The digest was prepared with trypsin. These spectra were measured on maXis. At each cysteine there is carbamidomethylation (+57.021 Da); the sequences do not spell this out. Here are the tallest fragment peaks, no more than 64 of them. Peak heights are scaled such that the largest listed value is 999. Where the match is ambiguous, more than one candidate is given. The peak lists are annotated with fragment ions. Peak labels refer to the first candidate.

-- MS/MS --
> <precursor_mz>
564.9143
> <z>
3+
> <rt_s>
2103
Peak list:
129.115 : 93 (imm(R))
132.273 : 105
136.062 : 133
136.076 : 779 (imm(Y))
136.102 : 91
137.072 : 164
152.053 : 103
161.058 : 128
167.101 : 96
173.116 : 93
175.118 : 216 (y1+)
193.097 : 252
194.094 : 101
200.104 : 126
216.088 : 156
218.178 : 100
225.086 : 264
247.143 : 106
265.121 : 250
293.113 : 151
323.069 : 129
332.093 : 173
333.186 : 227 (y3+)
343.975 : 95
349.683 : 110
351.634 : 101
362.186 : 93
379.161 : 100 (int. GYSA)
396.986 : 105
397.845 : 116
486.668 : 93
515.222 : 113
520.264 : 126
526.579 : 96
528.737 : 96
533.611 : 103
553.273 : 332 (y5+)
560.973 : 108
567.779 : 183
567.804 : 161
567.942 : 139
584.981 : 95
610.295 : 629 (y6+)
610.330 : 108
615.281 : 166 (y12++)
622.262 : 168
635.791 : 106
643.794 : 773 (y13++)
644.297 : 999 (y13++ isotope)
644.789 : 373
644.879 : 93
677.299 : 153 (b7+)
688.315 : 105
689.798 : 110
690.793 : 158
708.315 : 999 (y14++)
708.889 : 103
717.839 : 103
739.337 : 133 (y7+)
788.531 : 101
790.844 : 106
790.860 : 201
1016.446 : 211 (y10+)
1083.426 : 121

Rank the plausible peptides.
GGYEGGRGGYEGGYSAR
Probability: 99%

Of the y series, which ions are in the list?
y1, y3, y5, y6, y7, y10, y12, y13 and y14.

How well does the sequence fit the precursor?
Compared with the calculated m/z (564.9169), the error amounts to -4.6 ppm.